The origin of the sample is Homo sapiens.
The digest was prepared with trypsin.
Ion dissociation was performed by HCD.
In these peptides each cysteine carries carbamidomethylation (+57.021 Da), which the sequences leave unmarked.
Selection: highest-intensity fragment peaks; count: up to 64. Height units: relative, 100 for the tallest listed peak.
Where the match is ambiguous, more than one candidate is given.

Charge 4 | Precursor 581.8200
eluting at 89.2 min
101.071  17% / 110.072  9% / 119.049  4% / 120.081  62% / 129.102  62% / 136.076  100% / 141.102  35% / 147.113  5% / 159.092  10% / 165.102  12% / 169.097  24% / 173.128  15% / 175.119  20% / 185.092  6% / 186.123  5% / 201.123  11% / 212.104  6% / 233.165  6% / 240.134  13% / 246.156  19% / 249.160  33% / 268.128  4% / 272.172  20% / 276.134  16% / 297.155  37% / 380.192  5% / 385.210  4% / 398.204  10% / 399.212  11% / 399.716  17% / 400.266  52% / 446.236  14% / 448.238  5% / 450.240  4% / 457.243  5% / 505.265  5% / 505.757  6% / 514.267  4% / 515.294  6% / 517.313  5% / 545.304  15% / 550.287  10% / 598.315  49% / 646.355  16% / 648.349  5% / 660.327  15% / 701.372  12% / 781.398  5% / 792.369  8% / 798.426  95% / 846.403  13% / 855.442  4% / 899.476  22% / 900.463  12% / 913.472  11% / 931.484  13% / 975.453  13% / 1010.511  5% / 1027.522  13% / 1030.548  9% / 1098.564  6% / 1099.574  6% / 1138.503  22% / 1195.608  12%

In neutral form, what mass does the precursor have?
With 1.00728 as the proton mass, (m/z − 1.00728) × 4 = 2323.251 Da.

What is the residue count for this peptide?
20 residues long.

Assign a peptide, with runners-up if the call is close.
- FQKIEPSTVVPAQTPWDKPR (90%)

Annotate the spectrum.
101.071 immonium Q, 120.081 immonium F, 141.102 int(PA-CO), 159.092 immonium W, 169.097 int(PA), 173.128 int(TV-CO), 175.119 y1, 185.092 int(PS), 201.123 int(TV), 272.172 y2, 276.134 b2, 297.155 int(PAQ), 385.210 int(PSTV), 398.204 int(PAQT), 399.212 y10+++, 399.716 y6++, 400.266 y3, 450.240 y7++, 457.243 b8-H2O++, 505.265 y8-H2O++, 505.757 y8-NH3++, 514.267 y8++, 515.294 y4, 517.313 b4, 598.315 y10++, 646.355 b5, 701.372 y5, 781.398 y6-NH3, 798.426 y6, 899.476 y7, 913.472 b8-H2O, 931.484 b8, 1010.511 y8-NH3, 1027.522 y8, 1030.548 b9, 1098.564 y9, 1099.574 y9 isotope, 1195.608 y10

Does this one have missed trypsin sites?
After K3; 1 in total.